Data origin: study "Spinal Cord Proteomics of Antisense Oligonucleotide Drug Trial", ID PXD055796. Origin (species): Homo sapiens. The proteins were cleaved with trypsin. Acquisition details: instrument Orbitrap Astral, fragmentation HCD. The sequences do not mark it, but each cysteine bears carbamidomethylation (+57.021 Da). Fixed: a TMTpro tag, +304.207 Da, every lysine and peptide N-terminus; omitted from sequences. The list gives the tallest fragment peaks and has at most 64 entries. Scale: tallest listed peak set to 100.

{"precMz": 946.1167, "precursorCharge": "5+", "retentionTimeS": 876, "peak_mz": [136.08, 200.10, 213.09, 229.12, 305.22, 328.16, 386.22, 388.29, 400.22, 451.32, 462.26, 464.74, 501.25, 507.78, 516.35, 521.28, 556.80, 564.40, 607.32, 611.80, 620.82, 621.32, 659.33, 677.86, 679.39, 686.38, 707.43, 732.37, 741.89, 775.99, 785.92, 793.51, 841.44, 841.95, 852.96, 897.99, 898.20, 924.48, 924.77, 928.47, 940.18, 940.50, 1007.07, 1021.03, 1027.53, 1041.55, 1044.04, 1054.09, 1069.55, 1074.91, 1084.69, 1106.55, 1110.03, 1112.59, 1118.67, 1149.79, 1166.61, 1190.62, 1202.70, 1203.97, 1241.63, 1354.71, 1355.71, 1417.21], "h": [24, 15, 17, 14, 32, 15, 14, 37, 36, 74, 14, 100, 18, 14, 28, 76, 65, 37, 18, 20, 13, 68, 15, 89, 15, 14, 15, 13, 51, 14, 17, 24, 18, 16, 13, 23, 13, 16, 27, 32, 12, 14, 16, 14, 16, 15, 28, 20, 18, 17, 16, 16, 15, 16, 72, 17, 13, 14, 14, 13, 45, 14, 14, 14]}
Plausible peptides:
1. VHEEEIAELQAQIQYAQISVEM[+15.9949]DVTKPDLSAALK with an M+1 precursor [high, 90%]
Modified residues: oxidation on M22
Formula: C190[13C]21H345N45[15N]6O67S
Calculated mass: 4724.5404 Da
Share of listed intensity explained: 63%
Protein match: Neurofilament light polypeptide (NEFL, P07196)
Position in protein: 226-259
Order taken from the database: V1-E4, A11-Q12, Q14-E21, M22-T25, P27-L29, S30-A32
Fragment annotation:
y1: 451.32
y2: 564.40
y5: 793.51
y8: 1118.67
y9++: 775.99
y13++: 1007.07
b4++: 400.22
b5: 928.47
b5++: 464.74
b6: 1041.55
b6++: 521.28
b7: 1112.59
b7++: 556.80
b8: 1241.63
b8++: 621.32
b9: 1354.71
b9++: 677.86
b10++: 741.89
b12++: 841.44
b13++: 897.99
b18-H2O++: 1190.62
int QA: 200.10
int PD: 213.09
int VE: 229.12
int QAQ: 328.16
Y immonium: 136.08
whole tag: 305.22
b9 iso1: 1355.71